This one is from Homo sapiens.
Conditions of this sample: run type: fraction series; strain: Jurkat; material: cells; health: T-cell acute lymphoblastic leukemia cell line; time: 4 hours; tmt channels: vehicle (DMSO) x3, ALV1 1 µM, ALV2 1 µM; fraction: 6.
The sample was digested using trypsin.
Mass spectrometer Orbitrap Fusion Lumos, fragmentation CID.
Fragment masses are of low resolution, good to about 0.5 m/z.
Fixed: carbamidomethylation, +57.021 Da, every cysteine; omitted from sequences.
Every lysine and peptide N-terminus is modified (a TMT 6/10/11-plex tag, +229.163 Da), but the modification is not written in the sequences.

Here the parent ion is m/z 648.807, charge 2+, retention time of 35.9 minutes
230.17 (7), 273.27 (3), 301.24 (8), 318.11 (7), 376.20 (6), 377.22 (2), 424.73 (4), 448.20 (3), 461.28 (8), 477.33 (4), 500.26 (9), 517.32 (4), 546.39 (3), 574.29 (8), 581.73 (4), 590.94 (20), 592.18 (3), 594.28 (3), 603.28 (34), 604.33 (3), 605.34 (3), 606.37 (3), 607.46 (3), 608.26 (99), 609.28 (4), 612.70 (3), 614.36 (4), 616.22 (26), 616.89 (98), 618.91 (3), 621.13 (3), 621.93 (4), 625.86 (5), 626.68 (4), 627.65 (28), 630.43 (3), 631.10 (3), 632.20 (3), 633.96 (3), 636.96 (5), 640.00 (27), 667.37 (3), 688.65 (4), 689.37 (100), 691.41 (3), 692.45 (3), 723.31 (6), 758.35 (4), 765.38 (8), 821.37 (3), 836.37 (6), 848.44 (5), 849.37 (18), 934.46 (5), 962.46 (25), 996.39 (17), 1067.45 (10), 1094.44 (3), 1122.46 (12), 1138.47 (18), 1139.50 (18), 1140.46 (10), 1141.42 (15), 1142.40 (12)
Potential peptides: {"ACLDCICR": "confident"}
Calculated monoisotopic mass: 1295.5987 Da
Backbone bonds with an ion: 7 of 7
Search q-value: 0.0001
Species: Homo sapiens
Precursor neutral mass: 1295.599 Da
Residues the ladder does not order: none
Ions assigned:
230.17 7 ?
273.27 3 a1
301.24 8 b1
318.11 7 y2-NH3
376.20 6 ?
377.22 2 ?
424.73 4 ?
448.20 3 y3
461.28 8 b2
477.33 4 ?
500.26 9 ?
517.32 4 ?
546.39 3 a3
574.29 8 b3
581.73 4 ?
590.94 20 ?
592.18 3 ?
594.28 3 ?
603.28 34 ?
604.33 3 ?
605.34 3 ?
606.37 3 ?
607.46 3 ?
608.26 99 y4
609.28 4 y4 iso1
612.70 3 ?
614.36 4 ?
616.22 26 ?
616.89 98 ?
618.91 3 ?
621.13 3 ?
621.93 4 ?
625.86 5 ?
626.68 4 ?
627.65 28 ?
630.43 3 ?
631.10 3 ?
632.20 3 ?
633.96 3 ?
636.96 5 ?
640.00 27 parent-H2O^2
667.37 3 ?
688.65 4 ?
689.37 100 b4
691.41 3 ?
692.45 3 ?
723.31 6 y5
758.35 4 ?
765.38 8 ?
821.37 3 a5
836.37 6 y6
848.44 5 ?
849.37 18 b5
934.46 5 a6
962.46 25 b6
996.39 17 y7
1067.45 10 ?
1094.44 3 ?
1122.46 12 b7
1138.47 18 ?
1139.50 18 ?
1140.46 10 ?
1141.42 15 ?
1142.40 12 ?